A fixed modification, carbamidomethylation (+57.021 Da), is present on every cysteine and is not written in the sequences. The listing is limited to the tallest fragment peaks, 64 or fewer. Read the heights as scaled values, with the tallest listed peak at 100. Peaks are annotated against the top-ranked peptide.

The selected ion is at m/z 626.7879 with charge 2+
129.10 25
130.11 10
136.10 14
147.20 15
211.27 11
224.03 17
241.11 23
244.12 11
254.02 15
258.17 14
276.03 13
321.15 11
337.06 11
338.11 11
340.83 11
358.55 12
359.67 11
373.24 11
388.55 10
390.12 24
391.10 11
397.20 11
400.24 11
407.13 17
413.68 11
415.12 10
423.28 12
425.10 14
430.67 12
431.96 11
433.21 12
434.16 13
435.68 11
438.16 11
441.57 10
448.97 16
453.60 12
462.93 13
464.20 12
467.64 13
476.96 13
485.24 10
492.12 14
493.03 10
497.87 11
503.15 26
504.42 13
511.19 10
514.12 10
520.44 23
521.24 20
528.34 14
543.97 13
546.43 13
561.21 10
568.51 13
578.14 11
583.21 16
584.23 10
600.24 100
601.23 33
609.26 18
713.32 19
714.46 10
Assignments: 276.03 y2 +EK | 390.12 y3 +N | 503.15 y4 +L | 600.24 y5 +P | 713.32 y6 +L | 485.24 y4-H2O | 583.21 y5-NH3 | 241.11 b3-H3PO4 | 601.23 y5 isotope | 714.46 y6 isotope
Potential peptides:
1. NGS[Phospho]NSLPLNEK (confidence 0.95)
Modified residues: phosphorylation on S3
Monoisotopic mass: 1251.5496 Da
Mass error: +9.3 ppm
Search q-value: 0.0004
Protein match: Phospholipase D1 (SPO14, P36126)
Location: 1445-1455
Species: Saccharomyces cerevisiae
Observed mass: 1251.561 Da
Order taken from the database: N1-S5, E10-K11

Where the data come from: Taxon: Saccharomyces cerevisiae. The study examines how the TORC1 regulators Ait1, Gcn2 and SEAC/GATOR tune TORC1 signalling in budding yeast as cells shift from glutamine to proline medium and then to complete nitrogen starvation. Phosphoproteomics, with total protein measured from the enrichment flow-through, is compared across mutant strains and nitrogen conditions. The peptides result from digestion with trypsin. These spectra were measured on Orbitrap Fusion Lumos. Low-resolution MS/MS; allow 0.5 m/z on fragment masses.